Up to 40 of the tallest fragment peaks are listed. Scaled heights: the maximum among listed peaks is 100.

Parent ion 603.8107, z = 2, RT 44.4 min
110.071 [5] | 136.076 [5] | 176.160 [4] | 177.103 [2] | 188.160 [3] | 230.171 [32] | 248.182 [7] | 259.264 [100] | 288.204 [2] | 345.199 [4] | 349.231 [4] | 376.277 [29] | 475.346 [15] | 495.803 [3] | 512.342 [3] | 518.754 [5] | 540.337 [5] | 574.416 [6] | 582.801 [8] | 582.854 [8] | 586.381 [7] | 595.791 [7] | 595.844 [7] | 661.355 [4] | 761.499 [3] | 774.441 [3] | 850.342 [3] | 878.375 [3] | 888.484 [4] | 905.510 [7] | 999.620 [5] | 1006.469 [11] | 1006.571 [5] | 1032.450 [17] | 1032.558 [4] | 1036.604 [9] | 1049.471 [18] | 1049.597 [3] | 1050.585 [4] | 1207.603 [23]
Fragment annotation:
y1 +K(tmt): 376.277
y2 +V: 475.346
y3 +V: 574.416
whole tag: 230.171
Proposed peptide: DGNC(cam)WVVK(tmt)
Estimated probability: 0.50
Alternatives: none

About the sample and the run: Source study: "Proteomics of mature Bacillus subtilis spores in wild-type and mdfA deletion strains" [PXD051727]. The origin of the sample is Bacillus subtilis PY79. Experimental condition: strain: PY79; material: mature spores; extract: high pH reversed-phase peptide fraction; fraction: 3. Proteins were subjected to digestion with trypsin. Measurements were performed with Orbitrap Fusion as the instrument.